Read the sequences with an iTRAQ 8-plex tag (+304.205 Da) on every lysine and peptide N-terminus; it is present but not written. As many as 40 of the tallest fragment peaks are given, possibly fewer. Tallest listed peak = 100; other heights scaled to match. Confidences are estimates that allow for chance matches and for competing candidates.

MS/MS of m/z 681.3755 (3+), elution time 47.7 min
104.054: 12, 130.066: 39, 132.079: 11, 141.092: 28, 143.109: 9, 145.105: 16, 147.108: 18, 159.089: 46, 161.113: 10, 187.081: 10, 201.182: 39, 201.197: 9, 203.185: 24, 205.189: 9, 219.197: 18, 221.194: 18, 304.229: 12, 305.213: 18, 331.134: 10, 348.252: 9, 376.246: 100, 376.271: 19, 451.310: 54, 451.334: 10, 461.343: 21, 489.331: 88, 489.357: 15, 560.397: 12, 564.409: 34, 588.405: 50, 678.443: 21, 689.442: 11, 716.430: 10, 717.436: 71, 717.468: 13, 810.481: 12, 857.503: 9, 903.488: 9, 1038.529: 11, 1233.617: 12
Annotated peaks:
y1 +K 451.310
y2 +L 564.409
y3 +N 678.443
y6 +NDM 1038.529
b1 +A 376.246
b2 +L 489.331
b3 +V 588.405
b4 +E 717.436
b5 +W 903.488
b8 +TND 1233.617
a1 348.252
a2 461.343
a3 560.397
a4 689.442
Imm-M 104.054
Imm-W 159.089
tag ion 305.213
Peptide: ALVEWTNDMNLK - 99%
Bonds covered: 10 of 11
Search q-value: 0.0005
Source protein: Small ribosomal subunit protein uS9 (rps9, A0A097QTI2)
Species: Thermococcus eurythermalis
Residues the ladder does not order: N7-D8

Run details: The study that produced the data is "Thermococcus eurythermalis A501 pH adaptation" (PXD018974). Sample from Thermococcus eurythermalis. Recorded for this sample: strain: A501; material: cells; medium: Thermococcales rich medium; time: mid-exponential phase; mixed conditions: pH 4, pH 7 (control), pH 9; genome: CP008887-CP008888. Proteolytic enzyme: trypsin. Acquisition instrument: TripleTOF 5600.